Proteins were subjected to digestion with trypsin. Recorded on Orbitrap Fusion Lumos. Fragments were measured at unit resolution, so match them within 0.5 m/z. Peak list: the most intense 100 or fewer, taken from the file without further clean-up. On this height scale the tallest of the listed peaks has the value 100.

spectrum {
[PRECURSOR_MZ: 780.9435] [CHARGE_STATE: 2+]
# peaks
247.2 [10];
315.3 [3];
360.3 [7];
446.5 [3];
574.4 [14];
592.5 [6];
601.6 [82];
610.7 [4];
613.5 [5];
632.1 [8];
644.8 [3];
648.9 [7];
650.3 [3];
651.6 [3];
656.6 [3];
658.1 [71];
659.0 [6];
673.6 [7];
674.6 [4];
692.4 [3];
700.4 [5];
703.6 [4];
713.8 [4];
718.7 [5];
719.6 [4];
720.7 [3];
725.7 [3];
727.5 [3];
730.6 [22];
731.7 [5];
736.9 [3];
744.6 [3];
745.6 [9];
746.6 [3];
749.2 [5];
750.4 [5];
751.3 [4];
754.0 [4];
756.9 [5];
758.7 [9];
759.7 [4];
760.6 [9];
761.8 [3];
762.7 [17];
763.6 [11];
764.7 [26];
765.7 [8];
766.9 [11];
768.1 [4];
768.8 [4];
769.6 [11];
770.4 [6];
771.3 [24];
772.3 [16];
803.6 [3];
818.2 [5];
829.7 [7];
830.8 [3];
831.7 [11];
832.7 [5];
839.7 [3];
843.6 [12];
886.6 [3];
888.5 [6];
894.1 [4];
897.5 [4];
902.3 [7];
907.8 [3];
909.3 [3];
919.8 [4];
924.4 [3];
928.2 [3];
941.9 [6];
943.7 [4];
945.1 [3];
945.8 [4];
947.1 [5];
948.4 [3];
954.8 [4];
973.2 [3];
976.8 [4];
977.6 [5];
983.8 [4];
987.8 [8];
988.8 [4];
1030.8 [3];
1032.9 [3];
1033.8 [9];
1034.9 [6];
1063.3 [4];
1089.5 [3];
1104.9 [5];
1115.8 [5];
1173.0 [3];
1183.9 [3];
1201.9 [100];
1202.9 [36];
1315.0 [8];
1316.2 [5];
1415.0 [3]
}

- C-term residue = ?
  K (lysine).

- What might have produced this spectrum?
  FVLPAW(+3.99)LGVGAGLEK (prob. 90%)

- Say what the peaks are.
  446.5: y4
574.4: y6
673.6: y7
730.6: y8
843.6: y9
1033.8: y10
1104.9: y11
1201.9: y12
601.6: y12 2+
1315.0: y13
658.1: y13 2+
247.2: b2
360.3: b3
718.7: b6
831.7: b7
987.8: b9
1115.8: b11
1173.0: b12
1415.0: b14
656.6: y7-NH3
1183.9: y12-H2O
674.6: y7 M+1
731.7: y8 M+1
832.7: b7 M+1
988.8: b9 M+1
1034.9: y10 M+1
1202.9: y12 M+1
1316.2: y13 M+1

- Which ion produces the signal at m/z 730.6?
  m/z 730.6 is labelled y8, which refers to the last 8 residues (GVGAGLEK), charge 1+.

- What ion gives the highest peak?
  At m/z 1201.9 the ion is y12, which denotes the last 12 residues (PAWLGVGAGLEK), charge 1+.